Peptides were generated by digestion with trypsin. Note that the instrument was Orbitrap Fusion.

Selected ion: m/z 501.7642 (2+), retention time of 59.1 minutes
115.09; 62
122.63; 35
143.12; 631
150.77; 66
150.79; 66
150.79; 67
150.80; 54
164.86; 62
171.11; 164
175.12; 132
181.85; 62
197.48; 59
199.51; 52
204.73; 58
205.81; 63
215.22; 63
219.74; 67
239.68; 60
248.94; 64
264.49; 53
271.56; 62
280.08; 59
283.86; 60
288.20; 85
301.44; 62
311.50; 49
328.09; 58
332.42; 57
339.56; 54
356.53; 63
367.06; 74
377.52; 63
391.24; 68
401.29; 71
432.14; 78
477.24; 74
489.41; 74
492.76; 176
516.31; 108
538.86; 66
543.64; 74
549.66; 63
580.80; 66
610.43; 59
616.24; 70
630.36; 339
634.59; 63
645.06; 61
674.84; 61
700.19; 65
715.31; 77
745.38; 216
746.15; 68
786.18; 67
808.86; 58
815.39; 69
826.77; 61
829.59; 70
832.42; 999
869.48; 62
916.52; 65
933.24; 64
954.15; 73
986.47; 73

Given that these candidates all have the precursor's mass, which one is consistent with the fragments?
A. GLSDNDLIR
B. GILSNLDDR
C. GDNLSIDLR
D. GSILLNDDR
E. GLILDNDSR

The answer is A. Matched b and y ions per candidate: 8 for A, 3 for B, 4 for C, 2 for D and 3 for E.

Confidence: 99%
Fragment ions: 175.12 (y1 +R), 288.20 (y2 +I), 401.29 (y3 +L), 516.31 (y4 +D), 630.36 (y5 +N), 745.38 (y6 +D), 832.42 (y7 +S), 171.11 (b2 +GL), 815.39 (y7-NH3), 143.12 (a2), 492.76 (p-H2O²⁺), 432.14 (int. SDND)